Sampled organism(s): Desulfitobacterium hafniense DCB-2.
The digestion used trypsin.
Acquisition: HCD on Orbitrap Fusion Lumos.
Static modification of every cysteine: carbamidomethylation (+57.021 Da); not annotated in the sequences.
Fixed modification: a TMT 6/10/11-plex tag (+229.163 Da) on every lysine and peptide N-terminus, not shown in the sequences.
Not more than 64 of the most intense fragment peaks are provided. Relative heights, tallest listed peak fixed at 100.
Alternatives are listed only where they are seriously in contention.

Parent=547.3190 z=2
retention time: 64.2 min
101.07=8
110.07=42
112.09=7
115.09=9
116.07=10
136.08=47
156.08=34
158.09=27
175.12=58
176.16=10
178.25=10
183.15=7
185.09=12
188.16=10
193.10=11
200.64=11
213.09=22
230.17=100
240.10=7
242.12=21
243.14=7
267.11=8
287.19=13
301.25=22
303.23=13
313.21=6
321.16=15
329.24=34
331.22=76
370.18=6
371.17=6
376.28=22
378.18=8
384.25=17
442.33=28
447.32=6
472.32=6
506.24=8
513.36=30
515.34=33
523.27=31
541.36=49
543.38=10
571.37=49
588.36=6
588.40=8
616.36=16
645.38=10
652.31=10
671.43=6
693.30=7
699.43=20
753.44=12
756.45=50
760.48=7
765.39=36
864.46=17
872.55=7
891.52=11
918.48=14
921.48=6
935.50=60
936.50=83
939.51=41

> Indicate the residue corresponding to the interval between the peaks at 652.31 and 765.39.
The separation is 113.08, consistent with leucine or isoleucine (L/I) at residue mass 113.08.

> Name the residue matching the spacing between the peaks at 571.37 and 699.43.
Subtraction gives 128.06, which matches the residue mass of glutamine (Q) (128.06).

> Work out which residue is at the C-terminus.
Arginine [R].

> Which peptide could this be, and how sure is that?
* VLEQGYR: confident

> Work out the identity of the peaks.
immonium Q (101.07), immonium R-NH3 (112.09), immonium Y (136.08), y(1)-NH3 (158.09), y(1) (175.12), cleaved tag (230.17), a(1) (301.25), y(2)-NH3 (321.16), b(1) (329.24), y(3)-NH3 (378.18), b(2) (442.33), y(4)-NH3 (506.24), y(4) (523.27), a(3) (543.38), b(3) (571.37), y(5) (652.31), a(4) (671.43), b(4) (699.43), b(5) (756.45), y(6) (765.39)

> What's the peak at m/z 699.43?
m/z: 699.43 | Ion: b(4) | Description: the first 4 residues (VLEQ), charge 1+

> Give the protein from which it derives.
3-isopropylmalate dehydrogenase (leuB, Q24XT2), residues 321 to 327.

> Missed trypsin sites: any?
Count: 0.

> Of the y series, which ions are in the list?
y1, y4, y5 and y6.